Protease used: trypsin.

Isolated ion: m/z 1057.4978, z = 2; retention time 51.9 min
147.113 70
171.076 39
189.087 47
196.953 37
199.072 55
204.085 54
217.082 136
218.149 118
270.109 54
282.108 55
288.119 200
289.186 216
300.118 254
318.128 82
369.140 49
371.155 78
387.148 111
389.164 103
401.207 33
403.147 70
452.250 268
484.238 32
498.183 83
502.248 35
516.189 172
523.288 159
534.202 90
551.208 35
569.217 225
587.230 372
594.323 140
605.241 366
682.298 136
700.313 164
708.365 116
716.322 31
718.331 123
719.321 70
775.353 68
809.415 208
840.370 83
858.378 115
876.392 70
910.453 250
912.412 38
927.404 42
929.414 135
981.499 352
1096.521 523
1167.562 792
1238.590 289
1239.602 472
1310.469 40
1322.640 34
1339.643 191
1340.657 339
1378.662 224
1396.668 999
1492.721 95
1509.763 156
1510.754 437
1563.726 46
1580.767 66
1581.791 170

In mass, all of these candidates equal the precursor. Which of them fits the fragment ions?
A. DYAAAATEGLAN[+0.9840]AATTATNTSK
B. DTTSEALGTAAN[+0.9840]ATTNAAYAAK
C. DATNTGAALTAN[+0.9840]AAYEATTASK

Option B, DTTSEALGTAAN[+0.9840]ATTNAAYAAK.

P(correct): 99%
Ions assigned:
mz,ion
1396.67,y15
1167.56,y12
1096.52,y11
587.23,b6-H2O
605.24,b6
981.50,y10
1238.59,y13
452.25,y4
300.12,b3-H2O
910.45,y9
1378.66,y15-H2O
289.19,y3
809.42,y8
288.12,internal SEA
1339.64,y14
516.19,b5-H2O
700.31,b7-H2O
523.29,y5
1509.76,y16
594.32,y6
217.08,b2
929.41,b10-H2O
718.33,b7
218.15,y2
708.37,y7
858.38,b9-H2O
387.15,b4-H2O
389.16,internal TSEA
1492.72,y16-NH3
534.20,b5
318.13,b3
147.11,y1
876.39,b9
775.35,b8
1580.77,y17
199.07,b2-H2O
270.11,internal SEA-H2O
189.09,a2